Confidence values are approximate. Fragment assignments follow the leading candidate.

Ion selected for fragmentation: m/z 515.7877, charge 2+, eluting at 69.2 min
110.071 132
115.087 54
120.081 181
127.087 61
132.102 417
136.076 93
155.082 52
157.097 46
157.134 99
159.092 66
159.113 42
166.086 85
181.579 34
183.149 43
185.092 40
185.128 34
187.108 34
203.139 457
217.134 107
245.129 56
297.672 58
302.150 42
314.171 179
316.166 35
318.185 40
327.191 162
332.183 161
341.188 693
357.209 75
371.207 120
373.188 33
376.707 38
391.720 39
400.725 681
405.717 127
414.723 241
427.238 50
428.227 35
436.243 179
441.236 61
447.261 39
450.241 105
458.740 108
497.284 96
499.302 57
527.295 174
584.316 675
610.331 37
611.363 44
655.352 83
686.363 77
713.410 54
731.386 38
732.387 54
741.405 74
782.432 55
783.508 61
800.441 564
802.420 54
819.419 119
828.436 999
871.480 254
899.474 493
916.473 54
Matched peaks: y1 +L at 132.10, y2 +A at 203.14, y4 +PF at 447.26, b2 +SP at 185.09, b4 +RS at 428.23, b5 +V at 527.30, b6 +G at 584.32, b8 +PF at 828.44, b8(2+) at 414.72, b9 +A at 899.47, b9(2+) at 450.24, y2-H2O at 185.13, b7-H2O(2+) at 332.18, b8-H2O(2+) at 405.72, b9-H2O(2+) at 441.24, a2 at 157.10, a5 at 499.30, a8 at 800.44, a9 at 871.48, GP-CO internal at 127.09, GP internal at 155.08, SV-CO internal at 159.11, SV internal at 187.11, PF-CO internal at 217.13, PF internal at 245.13, GPF internal at 302.15, PFA internal at 316.17, GPFA internal at 373.19, PRSVG internal at 497.28, Imm-F at 120.08
Proposed peptides:
- SPRSVGPFAL: very high
Mods: none; Elemental formula: C47H75N13O13; Mass error: +0.1 ppm; Share of listed intensity explained: 60%; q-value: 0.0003; Source protein: Trafficking protein particle complex subunit 9 (TRAPPC9, Q96Q05); Location: 1051-1060; Taxon: Homo sapiens; Order not fixed by the main ion series: S1-P2, R3-S4, P7-F8

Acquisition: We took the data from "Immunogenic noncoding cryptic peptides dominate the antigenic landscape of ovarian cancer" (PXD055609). Sample species: Homo sapiens. Conditions of this sample: clinical group: metastatic ovarian cancer; extract: HLA class I immunopeptidome. The experiment did not involve protease digestion of the sample. Precursors were fragmented using HCD; instrument: Orbitrap Eclipse.